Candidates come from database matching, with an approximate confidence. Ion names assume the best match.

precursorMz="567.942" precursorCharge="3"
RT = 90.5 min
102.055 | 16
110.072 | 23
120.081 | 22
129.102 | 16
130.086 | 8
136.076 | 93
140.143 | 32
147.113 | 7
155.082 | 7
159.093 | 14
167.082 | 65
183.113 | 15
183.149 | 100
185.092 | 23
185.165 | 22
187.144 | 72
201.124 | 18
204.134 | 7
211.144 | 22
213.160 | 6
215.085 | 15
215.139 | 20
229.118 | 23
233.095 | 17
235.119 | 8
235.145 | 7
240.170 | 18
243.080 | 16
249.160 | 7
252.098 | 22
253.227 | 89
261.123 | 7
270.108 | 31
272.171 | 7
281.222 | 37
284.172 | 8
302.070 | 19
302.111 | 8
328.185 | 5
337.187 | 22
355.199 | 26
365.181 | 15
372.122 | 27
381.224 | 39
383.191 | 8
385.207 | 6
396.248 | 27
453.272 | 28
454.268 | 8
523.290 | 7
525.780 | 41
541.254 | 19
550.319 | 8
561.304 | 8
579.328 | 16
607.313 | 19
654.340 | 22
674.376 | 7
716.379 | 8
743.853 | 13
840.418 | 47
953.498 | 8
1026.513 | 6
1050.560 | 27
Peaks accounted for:
  147.113 y1 +K
  284.172 y2 +H
  381.224 y3 +P
  541.254 y4 +C(+57.02)
  654.340 y5 +L
  840.418 y6 +W
  953.498 y7 +I
  1050.560 y8 +P
  525.780 y8(2+)
  607.313 y9(2+) +Y
  129.102 y1-H2O
  130.086 y1-NH3
  243.080 b2-H2O
  372.122 b3-H2O
  102.055 a1
  233.095 a2
  110.072 H immonium
  136.076 Y immonium
  159.093 W immonium
Suggested sequence: EMEVYPIWLC(+57.02)PHK
Chance of being right: 0.99
PTMs: carbamidomethylation on C10 | Elemental formula: C79H116N18O20S2 | Matched intensity: 33% | Bonds covered: 9 of 12 | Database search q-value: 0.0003 | From protein: Delta(24)-sterol reductase (DIM, Q39085) | Residues: 412-424 | Taxon: Arabidopsis thaliana

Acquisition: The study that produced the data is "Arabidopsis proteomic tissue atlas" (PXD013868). Derived from Arabidopsis thaliana. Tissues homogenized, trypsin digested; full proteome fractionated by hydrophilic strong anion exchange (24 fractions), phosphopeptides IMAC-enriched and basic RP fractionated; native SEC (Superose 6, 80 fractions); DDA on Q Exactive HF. Conditions of this sample: strain: Columbia-0; genotype: wild type. The proteins were cleaved with trypsin. The instrument in this experiment was Q Exactive HF; ions were fragmented by HCD.